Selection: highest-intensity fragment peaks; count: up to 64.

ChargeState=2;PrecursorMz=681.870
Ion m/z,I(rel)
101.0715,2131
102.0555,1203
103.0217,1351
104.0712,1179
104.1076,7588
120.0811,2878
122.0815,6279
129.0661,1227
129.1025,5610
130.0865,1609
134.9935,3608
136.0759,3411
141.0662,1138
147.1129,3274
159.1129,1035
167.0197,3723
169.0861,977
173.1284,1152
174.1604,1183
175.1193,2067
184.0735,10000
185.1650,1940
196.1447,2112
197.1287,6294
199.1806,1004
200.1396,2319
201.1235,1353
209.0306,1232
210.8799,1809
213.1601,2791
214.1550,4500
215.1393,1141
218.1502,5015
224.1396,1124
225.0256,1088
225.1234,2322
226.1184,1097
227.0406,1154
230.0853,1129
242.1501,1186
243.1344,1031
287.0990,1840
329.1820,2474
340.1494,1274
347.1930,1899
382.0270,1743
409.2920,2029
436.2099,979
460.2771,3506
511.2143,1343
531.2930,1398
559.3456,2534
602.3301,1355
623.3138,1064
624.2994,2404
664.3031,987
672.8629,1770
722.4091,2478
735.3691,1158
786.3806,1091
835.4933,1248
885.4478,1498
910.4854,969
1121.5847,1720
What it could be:
- QLDGNLYVLEAK - 99%
Mods: none | Molecular formula: C61H99N15O20 | Calculated monoisotopic mass: 1361.7191 Da | Backbone bonds with an ion: 8 of 11
Fragment ions: 101.0715 = a1, 102.0555 = imm(E), 129.1025 = y1-H2O, 130.0865 = y1-NH3, 136.0759 = imm(Y), 147.1129 = y1, 200.1396 = y2-H2O, 201.1235 = y2-NH3, 214.1550 = a2, 218.1502 = y2, 224.1396 = b2-H2O, 225.1234 = b2-NH3, 242.1501 = b2, 287.0990 = internal DGN, 329.1820 = a3, 340.1494 = b3-NH3, 347.1930 = y3, 460.2771 = y4, 511.2143 = b5-NH3, 559.3456 = y5, 623.3138 = b6-H2O, 624.2994 = b6-NH3, 672.8629 = precursor-H2O²⁺, 722.4091 = y6, 786.3806 = b7-H2O, 835.4933 = y7, 885.4478 = b8-H2O, 1121.5847 = y10

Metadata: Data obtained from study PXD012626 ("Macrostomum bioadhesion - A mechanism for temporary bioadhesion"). The sample was prepared from Macrostomum lignano. Conditions of this sample: strain: DV1. Proteins were cut into peptides with trypsin. How were the spectra acquired? On Q Exactive, using HCD.